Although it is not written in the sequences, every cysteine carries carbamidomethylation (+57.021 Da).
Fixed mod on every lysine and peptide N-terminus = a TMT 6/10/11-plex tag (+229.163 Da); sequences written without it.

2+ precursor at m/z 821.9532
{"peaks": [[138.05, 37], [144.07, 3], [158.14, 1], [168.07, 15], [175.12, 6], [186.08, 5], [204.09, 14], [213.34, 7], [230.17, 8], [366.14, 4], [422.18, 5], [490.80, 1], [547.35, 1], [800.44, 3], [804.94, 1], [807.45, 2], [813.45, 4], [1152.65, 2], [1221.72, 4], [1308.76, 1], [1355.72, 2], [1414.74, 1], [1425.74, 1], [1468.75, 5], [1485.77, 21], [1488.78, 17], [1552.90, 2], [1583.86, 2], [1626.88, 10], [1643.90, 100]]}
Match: TKGFSLESCR (prob. 90%)
Modifications: only the fixed ones
Calculated mass: 1641.8914 Da
Mass error: +0.3 ppm
Backbone bonds with an ion: 3 of 9
Source protein: Calpain-1 catalytic subunit (CAPN1, P07384)
Protein's organism: Homo sapiens
Neutral mass: 1641.892 Da
Stretches of unproven order: T1-E7
Identified fragments:
175.12	y1+
422.18	y3+
1221.72	b7+
1308.76	b8+
813.45	precursor-NH3++
230.17	cleaved tag

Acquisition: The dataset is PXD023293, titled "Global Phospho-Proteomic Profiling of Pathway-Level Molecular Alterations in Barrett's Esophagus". The sample was prepared from Homo sapiens. The protein sample was treated with trypsin for digestion. The instrument was Q Exactive HF-X. These are deconvoluted peaks, so an ion of higher charge, the precursor included, can appear at its 1+ m/z.